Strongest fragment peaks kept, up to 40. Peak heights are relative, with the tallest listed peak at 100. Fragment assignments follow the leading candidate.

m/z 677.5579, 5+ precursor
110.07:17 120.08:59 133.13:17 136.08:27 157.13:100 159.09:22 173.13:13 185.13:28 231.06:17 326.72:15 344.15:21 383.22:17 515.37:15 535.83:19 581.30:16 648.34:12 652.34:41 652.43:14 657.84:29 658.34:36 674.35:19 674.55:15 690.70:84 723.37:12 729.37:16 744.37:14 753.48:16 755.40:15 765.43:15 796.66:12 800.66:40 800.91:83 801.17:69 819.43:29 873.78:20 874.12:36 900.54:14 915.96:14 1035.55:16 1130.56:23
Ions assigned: [(515.37, "y4"), (652.43, "y5 +H"), (326.72, "y5^2"), (753.48, "y6 +T"), (900.54, "y7 +F"), (535.83, "y9^2 +GL"), (658.34, "y16^3"), (1035.55, "y17^2 +P"), (690.70, "y17^3"), (819.43, "y21^3"), (873.78, "y22^3 +Y"), (185.13, "b2 +AI"), (652.34, "b6"), (765.43, "b7 +L"), (383.22, "b7^2"), (657.84, "b12^2"), (157.13, "a2"), (110.07, "immonium H"), (120.08, "immonium F"), (136.08, "immonium Y"), (159.09, "immonium W"), (874.12, "y22^3 isotope")]
Best candidate: AISKDHLYGTLDPNTREWTDGLFTHVLRK (fairly confident)
Molecular formula: C152H235N43O45
Theoretical neutral mass: 3382.7422 Da
Matched intensity: 61%
From protein: Cytoplasmic dynein 1 heavy chain 1 (DYNC1H1, Q14204)
Residues: 2258-2286
Species: Homo sapiens
Neutral mass: 3382.753 Da
Residues whose order the peaks leave open: A1-I2, S3-H6, G9-D12, N14-D20, G21-L22, V26-K29

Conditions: The sample derives from Homo sapiens. Conditions of this sample: extract: whole proteome; method: triplex SILAC (light/medium/heavy), basic reversed-phase fractionation, Q Exactive; silac mix: light DMSO, medium lenalidomide 1 uM, heavy lenalidomide 10 uM; fraction: 03. Enzymatic digestion was performed using trypsin. Dissociation method: HCD.